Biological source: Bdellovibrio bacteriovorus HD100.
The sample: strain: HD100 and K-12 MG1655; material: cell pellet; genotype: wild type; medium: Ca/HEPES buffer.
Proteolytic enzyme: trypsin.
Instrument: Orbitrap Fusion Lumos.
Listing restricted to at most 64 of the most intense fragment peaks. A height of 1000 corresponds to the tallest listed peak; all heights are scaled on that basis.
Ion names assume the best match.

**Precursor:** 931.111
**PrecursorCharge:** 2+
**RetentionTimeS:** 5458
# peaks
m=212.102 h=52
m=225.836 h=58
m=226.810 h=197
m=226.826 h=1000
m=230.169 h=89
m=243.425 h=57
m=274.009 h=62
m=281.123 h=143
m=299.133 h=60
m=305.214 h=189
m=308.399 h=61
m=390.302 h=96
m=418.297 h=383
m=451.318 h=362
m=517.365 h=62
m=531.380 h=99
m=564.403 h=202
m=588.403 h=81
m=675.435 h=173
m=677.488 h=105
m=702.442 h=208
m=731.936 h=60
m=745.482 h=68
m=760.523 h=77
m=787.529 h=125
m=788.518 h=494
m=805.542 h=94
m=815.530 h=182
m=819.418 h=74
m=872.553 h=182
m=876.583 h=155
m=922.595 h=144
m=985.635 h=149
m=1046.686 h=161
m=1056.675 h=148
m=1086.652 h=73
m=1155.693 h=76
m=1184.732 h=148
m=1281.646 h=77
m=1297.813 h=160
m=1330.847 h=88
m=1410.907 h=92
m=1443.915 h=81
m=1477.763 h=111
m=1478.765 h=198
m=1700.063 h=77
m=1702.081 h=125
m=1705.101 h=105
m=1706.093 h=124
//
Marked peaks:
451.32 y(1) +K[+304.2071]
564.40 y(2) +I
677.49 y(3) +L
805.54 y(4) +Q
876.58 y(5) +A
1046.69 y(7) +GI
1330.85 y(10) +GNI
1443.92 y(11) +L
418.30 b(1) +[+304.2071]-L
531.38 b(2) +L
588.40 b(3) +G
702.44 b(4) +N
815.53 b(5) +I
872.55 b(6) +G
985.64 b(7) +I
1056.68 b(8) +A
1184.73 b(9) +Q
1297.81 b(10) +L
1410.91 b(11) +I
788.52 y(4)-NH3
390.30 a(1)
922.60 prec-NH3++
305.21 intact tag
Proposed sequence: [+304.2071]-LLGNIGIAQLIK[+304.2071]
Match confidence: 90%
Other contenders: [+304.2071]-LIGNIGIAQLIK[+304.2071], 5%
Elemental formula: C74[13C]14H155N17[15N]4O21
Theoretical neutral mass: 1860.2057 Da
Explained intensity: 54%
Bonds covered: 11 of 11
Protein match: Isopentenyl-diphosphate delta-isomerase (fni, Q6MMK2)
Residues the ladder does not order: none
Another precursor seems to contribute: [+304.2071]-IVTGIPGGSILPVYDALSQSTQIR (3+, m/z 930.53): b(2) 517.37, b(4) 675.44, b(9) 1086.65, y(11) 1281.65, y(13) 1477.76